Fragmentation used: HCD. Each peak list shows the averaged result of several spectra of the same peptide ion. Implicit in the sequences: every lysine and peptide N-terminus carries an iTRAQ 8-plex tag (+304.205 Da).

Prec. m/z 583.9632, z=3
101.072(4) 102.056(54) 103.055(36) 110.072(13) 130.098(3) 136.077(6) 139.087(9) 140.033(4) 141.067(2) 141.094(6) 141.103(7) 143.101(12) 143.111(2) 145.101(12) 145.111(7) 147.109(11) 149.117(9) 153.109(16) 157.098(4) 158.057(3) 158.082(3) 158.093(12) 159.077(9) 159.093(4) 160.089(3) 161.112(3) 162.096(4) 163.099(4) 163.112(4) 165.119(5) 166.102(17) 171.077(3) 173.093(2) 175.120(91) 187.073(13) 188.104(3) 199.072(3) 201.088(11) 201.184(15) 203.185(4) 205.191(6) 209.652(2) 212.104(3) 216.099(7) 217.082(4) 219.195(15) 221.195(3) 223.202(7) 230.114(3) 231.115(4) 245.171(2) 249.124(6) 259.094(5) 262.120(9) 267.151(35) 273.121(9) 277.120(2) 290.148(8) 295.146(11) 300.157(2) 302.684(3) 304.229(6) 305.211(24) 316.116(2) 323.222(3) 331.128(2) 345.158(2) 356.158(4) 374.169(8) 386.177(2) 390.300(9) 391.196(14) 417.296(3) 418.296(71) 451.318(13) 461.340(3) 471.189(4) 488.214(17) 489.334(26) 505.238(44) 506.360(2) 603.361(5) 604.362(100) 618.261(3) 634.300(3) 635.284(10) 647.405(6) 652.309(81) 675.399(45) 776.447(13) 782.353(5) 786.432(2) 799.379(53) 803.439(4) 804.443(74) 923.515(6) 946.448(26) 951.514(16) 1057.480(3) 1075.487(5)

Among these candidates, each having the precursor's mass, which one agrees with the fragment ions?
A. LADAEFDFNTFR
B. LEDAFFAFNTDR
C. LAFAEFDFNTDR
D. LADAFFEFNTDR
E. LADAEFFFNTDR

Answer: E
b and y ions matched in the spectrum: 10 for A, 6 for B, 7 for C, 10 for D and 14 for E.

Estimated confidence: very strong, 99%
Peaks accounted for: 604.362: b3 | 175.120: y1 | 652.309: y5 | 804.443: b5 | 418.296: b1 | 102.056: E immonium | 799.379: y6 | 675.399: b4 | 505.238: y4 | 267.151: internal-FF-CO | 946.448: y7 | 489.334: b2 | 305.211: cleaved tag | 488.214: y4-NH3 | 951.514: b6 | 391.196: y3 | 776.447: a5 | 187.073: internal-AD | 158.093: y1-NH3 | 201.088: internal-AE | 295.146: internal-FF | 635.284: y5-NH3 | 262.120: internal-FN | 159.077: internal-AD-CO | 273.121: y2-NH3 | 390.300: a1 | 374.169: y3-NH3 | 290.148: y2 | 216.099: internal-NT | 249.124: internal-EF-CO | 647.405: a4 | 923.515: a6 | 1075.487: y8 | 782.353: y6-NH3 | 217.082: internal-TD | 461.340: a2 | 634.300: y5-H2O | 188.104: internal-NT-CO | 1057.480: y8-H2O | 199.072: internal-TD-H2O | 316.116: internal-DAE | 277.120: internal-EF | 786.432: b5-H2O | 331.128: internal-NTD | 173.093: internal-AE-CO